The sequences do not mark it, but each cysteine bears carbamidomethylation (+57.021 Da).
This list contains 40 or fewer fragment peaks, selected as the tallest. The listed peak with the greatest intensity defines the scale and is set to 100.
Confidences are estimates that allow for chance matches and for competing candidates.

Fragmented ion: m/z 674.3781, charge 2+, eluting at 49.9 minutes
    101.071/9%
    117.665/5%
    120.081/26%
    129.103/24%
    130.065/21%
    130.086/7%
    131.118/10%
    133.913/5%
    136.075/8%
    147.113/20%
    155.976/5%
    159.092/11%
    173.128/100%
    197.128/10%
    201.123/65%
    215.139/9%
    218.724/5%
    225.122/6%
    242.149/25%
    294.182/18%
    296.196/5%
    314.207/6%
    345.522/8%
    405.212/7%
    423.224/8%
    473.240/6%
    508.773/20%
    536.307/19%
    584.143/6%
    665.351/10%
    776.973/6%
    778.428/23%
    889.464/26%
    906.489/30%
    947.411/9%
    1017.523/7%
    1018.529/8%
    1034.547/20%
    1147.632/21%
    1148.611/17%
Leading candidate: SILQQLEIEFK
Reliability: very high
Precursor error: -2.2 ppm
Explained intensity: 78%
From protein: Eukaryotic initiation factor 4A-II (EIF4A2, Q14240)
Location: 90-100
Taxon: Homo sapiens
Residues whose order the peaks leave open: S1-I2
Assignments: 101.07 (immonium Q); 120.08 (immonium F); 129.10 (y1-H2O); 130.09 (y1-NH3); 147.11 (y1); 173.13 (a2); 201.12 (b2); 242.15 (internal-LQ); 294.18 (y2); 296.20 (b3-H2O); 314.21 (b3); 405.21 (y3-H2O); 423.22 (y3); 508.77 (y8-H2O++); 536.31 (y4); 665.35 (y5); 778.43 (y6); 889.46 (y7-NH3); 906.49 (y7); 1017.52 (y8-NH3); 1018.53 (y8-NH3 M+1); 1034.55 (y8); 1147.63 (y9)

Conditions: Organism(s): Homo sapiens. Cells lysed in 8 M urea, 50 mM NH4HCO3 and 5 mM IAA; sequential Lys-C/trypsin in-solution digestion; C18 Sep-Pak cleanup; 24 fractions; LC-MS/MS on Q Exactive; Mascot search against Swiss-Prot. Conditions of this sample: run type: fraction series; strain: Hep3B; material: cells; health: hepatocellular carcinoma; method: Q Exactive, data-dependent LC-MS/MS; fraction: fraction 11. For these spectra the fragmentation method was HCD.